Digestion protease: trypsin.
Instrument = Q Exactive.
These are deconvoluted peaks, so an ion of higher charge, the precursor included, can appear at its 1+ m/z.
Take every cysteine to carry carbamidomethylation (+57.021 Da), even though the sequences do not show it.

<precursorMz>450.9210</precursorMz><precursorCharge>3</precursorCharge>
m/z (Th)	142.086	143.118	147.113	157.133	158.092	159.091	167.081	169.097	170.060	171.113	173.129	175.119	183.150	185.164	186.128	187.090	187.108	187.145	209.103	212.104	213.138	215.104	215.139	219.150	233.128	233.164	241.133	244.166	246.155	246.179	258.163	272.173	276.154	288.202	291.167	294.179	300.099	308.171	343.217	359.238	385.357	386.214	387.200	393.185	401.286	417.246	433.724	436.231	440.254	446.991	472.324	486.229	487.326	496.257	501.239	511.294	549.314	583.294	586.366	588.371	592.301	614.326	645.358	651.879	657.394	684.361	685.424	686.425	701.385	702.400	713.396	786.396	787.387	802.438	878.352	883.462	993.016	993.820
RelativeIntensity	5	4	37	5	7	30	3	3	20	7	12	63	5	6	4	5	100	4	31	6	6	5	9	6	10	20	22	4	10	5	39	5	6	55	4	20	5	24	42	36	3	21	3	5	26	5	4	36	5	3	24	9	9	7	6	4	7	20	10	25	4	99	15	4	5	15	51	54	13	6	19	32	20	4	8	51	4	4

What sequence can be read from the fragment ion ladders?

Precursor record: m/z 450.9210 | charge 3+ | neutral mass 1349.741 Da.

The y ladder begins at 19.018 (water plus a proton) and is read from the C-terminus:
y1 175.119: +156.101 = R
y2 288.202: +113.083 = L/I
y3 401.286: +113.084 = L/I
y4 472.324: +71.038 = A
y5 586.366: +114.042 = N
y6 701.385: +115.019 = D
y7 802.438: +101.053 = T
Whole peptide (MH+) minus the last y ion: 548.31 = a gap (residues unknown)

Here is the b series, read from the N-terminus and starting from a proton (1.007):
b2 209.103: +208.096 = perhaps A + H (order unknown)
b3 308.171: +99.068 = V
b4 436.231: +128.060 = Q
b5 549.314: +113.083 = L/I

Partial sequence: <gap 208.096>VQLTDNALLR. I and L are not distinguished.

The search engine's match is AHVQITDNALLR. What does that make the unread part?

AH weighs 208.096, for the gap of 208.096.
Peptide mass: 1349.742 Da (calculated).

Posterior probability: 99%
Peak labels: 158.09: y1-NH3 | 175.12: y1 | 209.10: b2 | 288.20: y2 | 308.17: b3 | 401.29: y3 | 436.23: b4 | 472.32: y4 | 549.31: b5 | 586.37: y5 | 684.36: y6-NH3 | 701.39: y6 | 802.44: y7